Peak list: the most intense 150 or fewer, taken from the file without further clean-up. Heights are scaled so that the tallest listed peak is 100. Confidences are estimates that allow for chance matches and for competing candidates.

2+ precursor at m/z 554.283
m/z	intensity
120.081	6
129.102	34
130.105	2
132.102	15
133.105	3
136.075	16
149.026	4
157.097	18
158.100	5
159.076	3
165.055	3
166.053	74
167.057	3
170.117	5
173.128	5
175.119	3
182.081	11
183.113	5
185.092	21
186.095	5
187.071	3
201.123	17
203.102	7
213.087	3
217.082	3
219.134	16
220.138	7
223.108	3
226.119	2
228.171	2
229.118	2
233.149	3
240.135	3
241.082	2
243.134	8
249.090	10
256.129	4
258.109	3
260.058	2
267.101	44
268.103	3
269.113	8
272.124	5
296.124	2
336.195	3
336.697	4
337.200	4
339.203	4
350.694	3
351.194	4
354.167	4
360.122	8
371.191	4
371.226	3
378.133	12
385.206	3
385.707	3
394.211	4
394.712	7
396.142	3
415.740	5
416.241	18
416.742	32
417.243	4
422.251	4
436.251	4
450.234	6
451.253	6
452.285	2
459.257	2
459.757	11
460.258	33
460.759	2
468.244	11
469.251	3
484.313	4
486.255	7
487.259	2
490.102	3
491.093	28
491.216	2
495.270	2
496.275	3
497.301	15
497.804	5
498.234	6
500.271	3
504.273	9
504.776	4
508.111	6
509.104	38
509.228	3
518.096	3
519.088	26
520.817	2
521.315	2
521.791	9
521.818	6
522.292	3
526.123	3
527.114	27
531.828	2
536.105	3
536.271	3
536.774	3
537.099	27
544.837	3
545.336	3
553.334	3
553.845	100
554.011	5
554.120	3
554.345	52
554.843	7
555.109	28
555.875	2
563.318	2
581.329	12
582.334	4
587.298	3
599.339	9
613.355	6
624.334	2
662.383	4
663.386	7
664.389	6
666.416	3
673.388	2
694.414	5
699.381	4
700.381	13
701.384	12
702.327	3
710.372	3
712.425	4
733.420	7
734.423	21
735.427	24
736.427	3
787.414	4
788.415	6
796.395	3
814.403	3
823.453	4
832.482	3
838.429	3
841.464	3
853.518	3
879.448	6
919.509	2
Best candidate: EVKEIIETM[+15.9949], probability 0.99
Modified residues: oxidation on M9
Formula: C47H82N10O18S
Share of listed intensity explained: 20%
Bond coverage: 6 of 8
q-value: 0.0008
From protein: G protein-coupled receptor associated sorting protein 3 (GPRASP3, Q6PI77)
Residues: 539-547
Protein's organism: Homo sapiens
Order not shown by the fragments: E1-V2, K3-E4
Peak identities:
| m/z | ion |
|---|---|
| 166.053 | y1 |
| 267.101 | y2 |
| 396.142 | y3 |
| 509.228 | y4 |
| 879.448 | y7 |
| 229.118 | b2 |
| 486.255 | b4 |
| 599.339 | b5 |
| 712.425 | b6 |
| 841.464 | b7 |
| 203.102 | y2-CH4SO |
| 249.090 | y2-H2O |
| 378.133 | y3-H2O |
| 491.216 | y4-H2O |
| 339.203 | b3-H2O |
| 468.244 | b4-H2O |
| 581.329 | b5-H2O |
| 694.414 | b6-H2O |
| 823.453 | b7-H2O |
| 201.123 | a2 |
| 371.226 | internal KEI |
| 484.313 | internal KEII |
| 167.057 | y1 M+1 |
| 268.103 | y2 M+1 |
| 469.251 | b4-H2O M+1 |
| 487.259 | b4 M+1 |
| 582.334 | b5-H2O M+1 |

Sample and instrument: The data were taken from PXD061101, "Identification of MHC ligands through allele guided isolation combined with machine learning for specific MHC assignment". The sample derives from Homo sapiens. The sample: strain: LP-1; material: cell line MHC class I immunopeptides; extract: 50% acetonitrile C18 elution. Enzyme: none (no digestion step). Precursors were fragmented using HCD; instrument: Q Exactive.